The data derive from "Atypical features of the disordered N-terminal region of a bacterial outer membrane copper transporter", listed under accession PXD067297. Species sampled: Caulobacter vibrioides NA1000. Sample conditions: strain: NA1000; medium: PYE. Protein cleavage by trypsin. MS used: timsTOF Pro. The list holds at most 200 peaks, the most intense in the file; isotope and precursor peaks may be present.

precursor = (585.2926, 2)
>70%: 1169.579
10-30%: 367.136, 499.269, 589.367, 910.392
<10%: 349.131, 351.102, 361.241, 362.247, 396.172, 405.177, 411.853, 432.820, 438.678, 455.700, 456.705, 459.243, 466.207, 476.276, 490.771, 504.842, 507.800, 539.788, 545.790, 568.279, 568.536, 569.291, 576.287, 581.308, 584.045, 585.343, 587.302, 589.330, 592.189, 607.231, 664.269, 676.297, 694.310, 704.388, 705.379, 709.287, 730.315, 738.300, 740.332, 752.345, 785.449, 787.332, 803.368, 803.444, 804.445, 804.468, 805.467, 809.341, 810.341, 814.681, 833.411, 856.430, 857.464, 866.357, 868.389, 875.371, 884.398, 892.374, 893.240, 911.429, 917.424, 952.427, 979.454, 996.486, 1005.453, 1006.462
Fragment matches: [(361.24, "y3"), (476.28, "y4"), (589.37, "y5"), (704.39, "y6"), (803.44, "y7"), (499.27, "y8^2+"), (367.14, "b3"), (466.21, "b4"), (694.31, "b6"), (809.34, "b7"), (405.18, "b7^2+"), (910.39, "b8"), (455.70, "b8^2+"), (459.24, "y4-NH3"), (785.45, "y7-H2O"), (349.13, "b3-H2O"), (676.30, "b6-H2O"), (396.17, "b7-H2O^2+"), (892.37, "b8-H2O"), (1005.45, "b9-H2O"), (576.29, "precursor-H2O^2+"), (1169.58, "precursor")]
Candidates:
#1 GDH(+57.02)VDLDTLK (prob. 0.75)
Observed mass: 1168.571 Da